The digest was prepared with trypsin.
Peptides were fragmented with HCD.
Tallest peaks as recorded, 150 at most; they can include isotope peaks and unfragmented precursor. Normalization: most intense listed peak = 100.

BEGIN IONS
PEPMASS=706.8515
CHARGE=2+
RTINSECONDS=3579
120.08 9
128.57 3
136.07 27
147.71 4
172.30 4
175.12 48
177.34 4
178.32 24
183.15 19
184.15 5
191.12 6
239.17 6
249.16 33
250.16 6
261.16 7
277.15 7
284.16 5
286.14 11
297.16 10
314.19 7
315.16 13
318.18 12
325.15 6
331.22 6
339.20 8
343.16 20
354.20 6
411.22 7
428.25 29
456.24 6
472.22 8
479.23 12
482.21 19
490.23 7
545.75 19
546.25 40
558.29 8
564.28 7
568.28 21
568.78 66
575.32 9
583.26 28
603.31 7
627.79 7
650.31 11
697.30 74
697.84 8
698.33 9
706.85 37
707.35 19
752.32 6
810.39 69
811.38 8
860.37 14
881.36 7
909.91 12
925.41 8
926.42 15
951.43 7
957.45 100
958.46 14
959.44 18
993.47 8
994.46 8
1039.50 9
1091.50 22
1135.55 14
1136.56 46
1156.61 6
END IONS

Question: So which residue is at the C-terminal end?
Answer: It is arginine (R).

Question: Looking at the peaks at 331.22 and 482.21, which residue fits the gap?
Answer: The gap equals 150.99 and corresponds to cysteine (C) with trioxidation, which has a residue mass of 150.99.

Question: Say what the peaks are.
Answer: {"175.12": "y1 +R", "331.22": "y2 +R", "482.21": "y3 +C(+47.98)", "583.26": "y4 +T", "697.30": "y5 +N", "810.39": "y6 +L", "957.45": "y7 +F", "479.23": "y7^2+", "564.28": "y9^2+ +GL", "650.31": "y11^2+ +GD", "286.14": "b3 +LGD", "343.16": "b4 +G", "456.24": "b5 +L", "603.31": "b6 +F", "314.19": "y2-NH3", "325.15": "b4-H2O", "315.16": "a4", "428.25": "a5", "575.32": "a6", "697.84": "prec-H2O^2+", "698.33": "prec-NH3^2+", "706.85": "prec^2+", "261.16": "LF internal", "318.18": "GLF internal", "120.08": "imm(F)", "707.35": "prec^2+ isotope", "811.38": "y6 isotope", "958.46": "y7 isotope"}

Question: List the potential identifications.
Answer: LGDGLFLNTC(+47.98)RR, fairly high, 90%

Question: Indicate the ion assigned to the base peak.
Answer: The identity of the m/z 957.45 peak is y7: the last 7 residues (FLNTCRR), charge 1+.